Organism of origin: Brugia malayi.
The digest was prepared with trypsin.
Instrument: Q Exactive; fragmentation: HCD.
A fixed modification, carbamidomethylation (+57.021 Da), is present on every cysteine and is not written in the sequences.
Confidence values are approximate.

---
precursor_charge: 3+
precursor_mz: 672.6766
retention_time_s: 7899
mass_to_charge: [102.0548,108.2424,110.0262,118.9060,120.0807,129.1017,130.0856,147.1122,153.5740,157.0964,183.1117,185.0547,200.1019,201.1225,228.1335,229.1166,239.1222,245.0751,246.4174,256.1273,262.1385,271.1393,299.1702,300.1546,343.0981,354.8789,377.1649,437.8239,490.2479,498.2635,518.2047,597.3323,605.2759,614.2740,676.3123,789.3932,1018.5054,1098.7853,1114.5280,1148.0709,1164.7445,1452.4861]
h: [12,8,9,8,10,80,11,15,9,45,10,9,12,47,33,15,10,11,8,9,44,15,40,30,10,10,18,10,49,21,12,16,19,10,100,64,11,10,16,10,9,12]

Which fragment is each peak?
676.3123 [y_6], 129.1017 [a_2], 789.3932 [y_7], 490.2479 [y_4], 201.1225 [internal VE-CO], 157.0964 [b_2], 262.1385 [y_2], 299.1702 [b_4], 228.1335 [b_3], 300.1546 [internal LAD], 498.2635 [b_6], 605.2759 [y_5], 377.1649 [y_3], 1114.5280 [b_12], 597.3323 [b_7], 271.1393 [internal AAQ], 147.1122 [y_1], 229.1166 [internal VE], 200.1019 [internal AQ], 102.0548 [immonium E], 130.0856 [y_1-NH3], 245.0751 [internal ED]

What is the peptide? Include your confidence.
GVAAQAVSSVEDILADLDDK
Reliability: 0.99
Other candidates: nothing close